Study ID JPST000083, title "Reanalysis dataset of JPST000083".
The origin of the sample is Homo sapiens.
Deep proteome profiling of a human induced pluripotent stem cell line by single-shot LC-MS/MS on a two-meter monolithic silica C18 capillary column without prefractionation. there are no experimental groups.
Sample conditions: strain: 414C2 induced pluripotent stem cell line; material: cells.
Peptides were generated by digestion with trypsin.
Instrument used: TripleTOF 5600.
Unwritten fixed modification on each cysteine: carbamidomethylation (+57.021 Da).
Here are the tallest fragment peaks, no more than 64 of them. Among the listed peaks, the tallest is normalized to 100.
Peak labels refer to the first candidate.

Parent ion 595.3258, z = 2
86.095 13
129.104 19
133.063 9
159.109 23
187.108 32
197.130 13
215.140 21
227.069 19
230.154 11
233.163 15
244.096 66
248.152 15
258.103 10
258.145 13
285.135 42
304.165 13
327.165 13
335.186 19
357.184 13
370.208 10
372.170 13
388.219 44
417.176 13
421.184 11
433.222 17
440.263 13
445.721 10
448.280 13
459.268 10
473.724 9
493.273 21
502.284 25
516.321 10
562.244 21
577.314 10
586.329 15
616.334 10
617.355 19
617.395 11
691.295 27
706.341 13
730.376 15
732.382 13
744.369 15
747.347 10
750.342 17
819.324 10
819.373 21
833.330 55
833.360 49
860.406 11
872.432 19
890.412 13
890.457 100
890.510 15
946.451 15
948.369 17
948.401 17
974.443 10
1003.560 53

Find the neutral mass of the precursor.
The m/z less the proton mass (1.00728), all multiplied by 2, is 1188.637 Da.

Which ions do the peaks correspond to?
ion	m/z
imm(L/I)	86.095
y1-H2O	129.104
b2	187.108
y4-H2O	370.208
y4	388.219
y10-H2O^2	493.273
y10^2	502.284
y5	516.321
precursor-H2O^2	586.329
y6	617.355
y7	732.382
y9-H2O	872.432
y9	890.457
y10	1003.560

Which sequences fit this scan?
SVLGTDTKPGSK [secure]

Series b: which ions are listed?
b2.

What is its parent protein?
Lysine-specific demethylase 3B (KDM3B, Q7LBC6), residues 573 to 584.

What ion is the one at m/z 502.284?
The ion observed at m/z 502.284 is y10^2. It represents the last 10 residues (LGTDTKPGSK), charge 2+.